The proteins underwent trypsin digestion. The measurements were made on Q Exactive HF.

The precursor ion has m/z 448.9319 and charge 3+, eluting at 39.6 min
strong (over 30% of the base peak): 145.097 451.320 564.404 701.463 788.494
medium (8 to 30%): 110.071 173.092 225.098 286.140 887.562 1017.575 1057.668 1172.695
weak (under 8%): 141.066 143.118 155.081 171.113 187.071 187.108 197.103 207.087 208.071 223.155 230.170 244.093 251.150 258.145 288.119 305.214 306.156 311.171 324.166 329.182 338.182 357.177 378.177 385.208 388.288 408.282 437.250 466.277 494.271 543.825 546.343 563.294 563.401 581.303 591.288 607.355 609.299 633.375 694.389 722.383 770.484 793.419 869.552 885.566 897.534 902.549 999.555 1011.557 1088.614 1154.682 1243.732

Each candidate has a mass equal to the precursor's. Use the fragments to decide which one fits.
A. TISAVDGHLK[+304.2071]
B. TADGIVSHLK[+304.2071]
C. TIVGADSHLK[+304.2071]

B

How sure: 99%
Ion assignments: 451.320 y(1); 564.404 y(2); 701.463 y(3); 788.494 y(4); 887.562 y(5); 1057.668 y(7); 1172.695 y(8); 1243.732 y(9); 173.092 b(2); 288.119 b(3); 770.484 y(4)-18; 869.552 y(5)-18; 1154.682 y(8)-18; 155.081 b(2)-18; 145.097 a(2); 143.118 internal-GI-28; 171.113 internal-GI; 187.071 internal-AD; 187.108 internal-VS; 197.103 internal-SH-28; 207.087 internal-SH-18; 223.155 internal-HL-28; 225.098 internal-SH; 244.093 internal-ADG; 251.150 internal-HL; 286.140 internal-DGI; 306.156 internal-VSH-18; 324.166 internal-VSH; 338.182 internal-SHL; 357.177 internal-ADGI; 385.208 internal-DGIV; 437.250 internal-IVSH; 110.071 H immonium; 305.214 tag ion